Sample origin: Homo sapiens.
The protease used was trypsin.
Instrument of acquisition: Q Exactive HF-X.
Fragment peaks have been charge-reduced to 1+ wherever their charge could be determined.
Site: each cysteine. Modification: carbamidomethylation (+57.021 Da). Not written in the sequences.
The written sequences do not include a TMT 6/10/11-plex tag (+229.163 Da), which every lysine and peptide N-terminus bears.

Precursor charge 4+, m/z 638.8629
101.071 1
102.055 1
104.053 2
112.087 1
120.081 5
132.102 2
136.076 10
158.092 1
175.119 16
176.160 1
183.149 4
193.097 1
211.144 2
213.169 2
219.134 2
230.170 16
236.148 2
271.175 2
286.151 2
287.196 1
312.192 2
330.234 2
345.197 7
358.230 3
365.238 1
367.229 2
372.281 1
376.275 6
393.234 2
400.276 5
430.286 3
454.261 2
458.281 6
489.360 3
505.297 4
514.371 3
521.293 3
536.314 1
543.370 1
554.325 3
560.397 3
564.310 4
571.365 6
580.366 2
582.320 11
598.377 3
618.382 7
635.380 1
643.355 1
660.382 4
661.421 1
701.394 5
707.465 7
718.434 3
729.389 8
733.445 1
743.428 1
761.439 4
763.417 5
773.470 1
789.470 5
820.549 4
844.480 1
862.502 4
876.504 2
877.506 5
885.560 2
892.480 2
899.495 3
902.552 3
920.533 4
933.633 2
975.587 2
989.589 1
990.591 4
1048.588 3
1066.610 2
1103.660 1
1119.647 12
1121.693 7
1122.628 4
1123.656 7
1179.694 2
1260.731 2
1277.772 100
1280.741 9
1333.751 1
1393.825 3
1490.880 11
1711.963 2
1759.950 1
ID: HSQFIGYPITLYLEKER, probability 60%; or HSQFLGYPITLYLEKER, probability 35%
Leucine and isoleucine cannot be told apart here.
Precursor neutral mass: 2551.422 Da
Marked peaks (top candidate):
immonium Q: 101.07
immonium E: 102.06
immonium R-NH3: 112.09
immonium F: 120.08
immonium Y: 136.08
y1-NH3: 158.09
y1: 175.12
cleaved tag: 230.17
y2-H2O: 286.15
PIT internal: 312.19
b1: 367.23
b2: 454.26
a3: 554.33
b3-H2O: 564.31
b3: 582.32
y3: 661.42
a4: 701.39
b4: 729.39
b6: 899.50
y6: 1066.61
y7: 1179.69
y8: 1280.74
y9: 1393.83
y10: 1490.88